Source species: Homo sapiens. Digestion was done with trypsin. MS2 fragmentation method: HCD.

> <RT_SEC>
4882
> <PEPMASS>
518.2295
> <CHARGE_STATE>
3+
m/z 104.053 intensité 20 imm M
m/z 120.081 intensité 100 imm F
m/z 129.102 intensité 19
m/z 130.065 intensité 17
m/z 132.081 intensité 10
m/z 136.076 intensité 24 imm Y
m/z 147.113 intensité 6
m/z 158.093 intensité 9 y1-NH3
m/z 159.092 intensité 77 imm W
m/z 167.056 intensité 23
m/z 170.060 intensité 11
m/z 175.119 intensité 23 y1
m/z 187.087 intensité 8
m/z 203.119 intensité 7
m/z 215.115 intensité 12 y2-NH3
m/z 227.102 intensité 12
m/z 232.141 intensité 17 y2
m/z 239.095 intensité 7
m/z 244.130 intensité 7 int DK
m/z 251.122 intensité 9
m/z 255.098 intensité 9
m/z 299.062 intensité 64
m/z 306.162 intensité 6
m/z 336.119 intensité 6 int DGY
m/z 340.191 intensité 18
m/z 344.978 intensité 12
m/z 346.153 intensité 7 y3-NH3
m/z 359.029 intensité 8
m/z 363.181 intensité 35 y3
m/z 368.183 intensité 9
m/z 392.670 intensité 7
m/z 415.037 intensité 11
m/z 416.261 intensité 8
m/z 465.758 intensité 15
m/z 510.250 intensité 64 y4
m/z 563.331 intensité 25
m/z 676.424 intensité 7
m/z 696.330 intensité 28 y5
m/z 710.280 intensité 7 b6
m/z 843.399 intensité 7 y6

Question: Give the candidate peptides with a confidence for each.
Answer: MDKDGYFWFMGR [confident]

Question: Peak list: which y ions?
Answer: y1, y2, y3, y4, y5 and y6.

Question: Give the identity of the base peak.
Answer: m/z 120.081 is labelled imm F, which refers to the immonium ion of phenylalanine.

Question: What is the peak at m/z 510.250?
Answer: The signal at m/z 510.250 is annotated y4: the last 4 residues (FMGR), charge 1+.

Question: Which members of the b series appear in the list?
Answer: b6.